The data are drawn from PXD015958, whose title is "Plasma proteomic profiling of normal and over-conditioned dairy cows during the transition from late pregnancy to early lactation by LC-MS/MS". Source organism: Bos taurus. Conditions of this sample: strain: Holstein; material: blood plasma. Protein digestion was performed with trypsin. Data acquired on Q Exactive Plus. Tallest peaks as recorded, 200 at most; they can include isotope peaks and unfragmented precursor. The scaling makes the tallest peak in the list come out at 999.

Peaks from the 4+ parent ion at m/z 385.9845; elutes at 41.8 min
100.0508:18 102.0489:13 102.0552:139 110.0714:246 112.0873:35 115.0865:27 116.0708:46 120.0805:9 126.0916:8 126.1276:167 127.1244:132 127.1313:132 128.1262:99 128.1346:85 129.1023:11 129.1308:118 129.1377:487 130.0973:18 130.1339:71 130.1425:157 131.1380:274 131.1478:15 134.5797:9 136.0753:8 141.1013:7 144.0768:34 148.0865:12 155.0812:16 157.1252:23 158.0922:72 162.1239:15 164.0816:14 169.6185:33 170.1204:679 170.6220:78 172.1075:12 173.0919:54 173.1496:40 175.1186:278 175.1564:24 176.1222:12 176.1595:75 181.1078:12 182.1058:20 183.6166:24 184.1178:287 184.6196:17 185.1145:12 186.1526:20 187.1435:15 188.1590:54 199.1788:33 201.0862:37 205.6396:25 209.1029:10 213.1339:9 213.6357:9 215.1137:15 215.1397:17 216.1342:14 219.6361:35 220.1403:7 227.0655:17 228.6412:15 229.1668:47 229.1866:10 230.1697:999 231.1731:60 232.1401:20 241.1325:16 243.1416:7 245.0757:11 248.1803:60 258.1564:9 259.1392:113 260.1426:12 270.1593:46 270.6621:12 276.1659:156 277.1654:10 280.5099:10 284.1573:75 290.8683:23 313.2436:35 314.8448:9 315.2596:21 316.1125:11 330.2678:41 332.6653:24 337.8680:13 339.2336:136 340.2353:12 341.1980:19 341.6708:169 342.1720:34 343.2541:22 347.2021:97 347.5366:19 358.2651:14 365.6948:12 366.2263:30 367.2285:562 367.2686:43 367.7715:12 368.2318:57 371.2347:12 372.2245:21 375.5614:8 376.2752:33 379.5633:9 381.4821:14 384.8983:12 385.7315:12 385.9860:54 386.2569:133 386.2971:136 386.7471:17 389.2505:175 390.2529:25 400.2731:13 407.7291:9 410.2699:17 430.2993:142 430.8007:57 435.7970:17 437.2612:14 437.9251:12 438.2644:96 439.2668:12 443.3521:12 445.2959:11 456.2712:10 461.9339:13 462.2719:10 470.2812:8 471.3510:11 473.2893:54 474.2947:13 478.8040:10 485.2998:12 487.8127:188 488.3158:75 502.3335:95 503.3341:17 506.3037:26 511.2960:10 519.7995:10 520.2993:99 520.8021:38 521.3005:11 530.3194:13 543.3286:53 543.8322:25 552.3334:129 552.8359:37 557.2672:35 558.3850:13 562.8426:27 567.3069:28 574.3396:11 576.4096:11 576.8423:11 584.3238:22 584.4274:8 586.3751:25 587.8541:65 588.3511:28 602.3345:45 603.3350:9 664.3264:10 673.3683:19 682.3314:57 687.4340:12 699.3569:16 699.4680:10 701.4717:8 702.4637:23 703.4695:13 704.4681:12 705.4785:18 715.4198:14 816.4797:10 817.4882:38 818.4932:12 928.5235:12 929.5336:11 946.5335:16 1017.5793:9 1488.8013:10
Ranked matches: {"[+229.1629]-HAEDK[+229.1629]LITR": "99%"}
Elemental formula: C62[13C]8H119N17[15N]2O19; Monoisotopic mass: 1539.9139 Da; Share of listed intensity explained: 72%; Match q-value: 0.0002
Peak identities: y1+ +R (175.1186); y2+ +T (276.1659); y3+ +I (389.2505); y4+ +L (502.3335); y5++ +K[+229.1629] (430.2993); y6++ +D (487.8127); y7++ +E (552.3334); y8++ +A (587.8541); b1+ +[+229.1629]-H (367.2285); b1++ (184.1178); b2+ +A (438.2644); b2++ (219.6361); b3+ +E (567.3069); b3++ (284.1573); b4+ +D (682.3314); b4++ (341.6708); b5++ +K[+229.1629] (520.2993); b5+++ (347.2021); b6++ +L (576.8423); b8+++ +IT (456.2712); y1-NH3+ (158.0922); y2-H2O+ (258.1564); y2-NH3+ (259.1392); y3-NH3+ (372.2245); y6-H2O++ (478.8040); y7-H2O++ (543.3286); b4-H2O+ (664.3264); b4-H2O++ (332.6653); b5-H2O++ (511.2960); a1+ (339.2336); a2+ (410.2699); precursor-H2O++++ (381.4821); precursor++++ (385.9860); int. AE-CO (173.0919); int. IT-CO (187.1435); int. AE (201.0862); int. IT (215.1397); int. ED-H2O (227.0655); int. ED (245.0757); int. AED (316.1125); int. K[+229.1629]L-CO (443.3521); int. DK[+229.1629]-CO (445.2959); int. K[+229.1629]L (471.3510); int. DK[+229.1629] (473.2893); int. EDK[+229.1629]-H2O (584.3238); int. DK[+229.1629]L (586.3751); int. EDK[+229.1629] (602.3345); int. AEDK[+229.1629] (673.3683); int. EDK[+229.1629]L (715.4198); immonium E (102.0552); immonium H (110.0714); immonium R-NH3 (112.0873); intact tag (230.1697); tag reporter (126.1276); tag reporter (127.1244); tag reporter (127.1313); tag reporter (128.1262); tag reporter (128.1346); tag reporter (129.1308); tag reporter (129.1377); tag reporter (130.1339); tag reporter (130.1425); tag reporter (131.1380); tag reporter (131.1478); y1+ isotope (176.1222); b1++ isotope (184.6196); b2++ isotope (220.1403); intact tag isotope (231.1731); y2-NH3+ isotope (260.1426); a1+ isotope (340.2353); b4++ isotope (342.1720); b5+++ isotope (347.5366); b1+ isotope (368.2318); y3+ isotope (390.2529); y5++ isotope (430.8007); b2+ isotope (439.2668); int. DK[+229.1629] isotope (474.2947); y6++ isotope (488.3158); y4+ isotope (503.3341); b5++ isotope (520.8021); b5++ 2nd isotope (521.3005); y7-H2O++ isotope (543.8322); y7++ isotope (552.8359); y8++ isotope (588.3511); int. EDK[+229.1629] isotope (603.3350)